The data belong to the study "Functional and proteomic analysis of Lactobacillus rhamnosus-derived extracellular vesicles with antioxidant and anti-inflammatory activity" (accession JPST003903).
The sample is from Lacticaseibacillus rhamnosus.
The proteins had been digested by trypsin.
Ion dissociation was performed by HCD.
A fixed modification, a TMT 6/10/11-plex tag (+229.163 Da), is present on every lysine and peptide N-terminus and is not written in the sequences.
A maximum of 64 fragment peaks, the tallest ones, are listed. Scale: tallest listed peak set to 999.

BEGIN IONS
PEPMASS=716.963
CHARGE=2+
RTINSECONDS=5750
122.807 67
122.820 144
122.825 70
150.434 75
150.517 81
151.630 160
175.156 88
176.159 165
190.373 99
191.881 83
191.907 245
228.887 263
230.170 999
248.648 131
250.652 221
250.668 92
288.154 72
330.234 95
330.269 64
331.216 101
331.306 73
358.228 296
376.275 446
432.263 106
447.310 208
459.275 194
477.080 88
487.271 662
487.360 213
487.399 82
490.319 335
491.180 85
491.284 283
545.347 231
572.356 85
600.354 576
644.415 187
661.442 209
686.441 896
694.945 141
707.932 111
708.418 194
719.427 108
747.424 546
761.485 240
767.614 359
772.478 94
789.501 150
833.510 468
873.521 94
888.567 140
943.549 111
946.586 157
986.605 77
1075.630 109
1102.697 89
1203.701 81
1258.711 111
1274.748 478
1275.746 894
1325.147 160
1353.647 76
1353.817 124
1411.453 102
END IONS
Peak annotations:
| m/z | ion |
|---|---|
| 376.275 | y(1) |
| 447.310 | y(2) |
| 661.442 | y(4) |
| 789.501 | y(5) |
| 888.567 | y(6) |
| 1102.697 | y(8) |
| 331.216 | b(1) |
| 432.263 | b(2) |
| 545.347 | b(3) |
| 644.415 | b(4) |
| 772.478 | b(5) |
| 873.521 | b(6) |
| 986.605 | b(7) |
| 230.170 | intact tag |
Candidate peptides: {"TTLVQTIAK": "very high"}
Chemical formula: C59[13C]8H119N13[15N]2O18; Calculated mass: 1431.9067 Da; Share of listed intensity explained: 23%; Precursor neutral mass: 1431.911 Da; Stretches of unproven order: none
Further peaks fit a co-eluting peptide: QEIFPVNK [z=2] - b(2) 487.271, y(2) 490.319, b(3) 600.354, y(4) 686.441, b(4) 747.424, y(5) 833.510, y(6) 946.586, y(7) 1075.630